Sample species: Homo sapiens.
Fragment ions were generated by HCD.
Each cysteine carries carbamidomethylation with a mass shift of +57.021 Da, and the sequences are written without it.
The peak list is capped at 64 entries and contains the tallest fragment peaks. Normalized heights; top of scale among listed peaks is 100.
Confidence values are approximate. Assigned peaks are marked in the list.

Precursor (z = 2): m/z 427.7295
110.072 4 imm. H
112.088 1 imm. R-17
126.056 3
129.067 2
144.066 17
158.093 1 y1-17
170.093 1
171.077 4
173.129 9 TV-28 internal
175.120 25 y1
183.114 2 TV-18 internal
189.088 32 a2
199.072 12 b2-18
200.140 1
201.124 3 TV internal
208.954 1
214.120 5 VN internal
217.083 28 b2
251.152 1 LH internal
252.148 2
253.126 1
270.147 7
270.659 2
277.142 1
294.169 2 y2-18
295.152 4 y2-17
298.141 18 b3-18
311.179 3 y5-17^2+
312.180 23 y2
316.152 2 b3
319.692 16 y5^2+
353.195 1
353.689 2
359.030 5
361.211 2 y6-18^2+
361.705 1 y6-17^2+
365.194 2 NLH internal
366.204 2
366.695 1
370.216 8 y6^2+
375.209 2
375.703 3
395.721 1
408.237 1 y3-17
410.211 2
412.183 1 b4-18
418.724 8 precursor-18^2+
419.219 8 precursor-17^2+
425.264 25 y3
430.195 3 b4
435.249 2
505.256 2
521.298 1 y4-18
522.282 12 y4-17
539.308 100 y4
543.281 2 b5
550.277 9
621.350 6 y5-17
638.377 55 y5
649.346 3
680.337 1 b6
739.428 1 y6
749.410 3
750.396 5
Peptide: DTVNLHR
Match confidence: firm, 99%
Other candidates: none
Elemental formula: C35H59N13O12 | Error: +4.5 ppm | Explained intensity: 83% | Protein's organism: Homo sapiens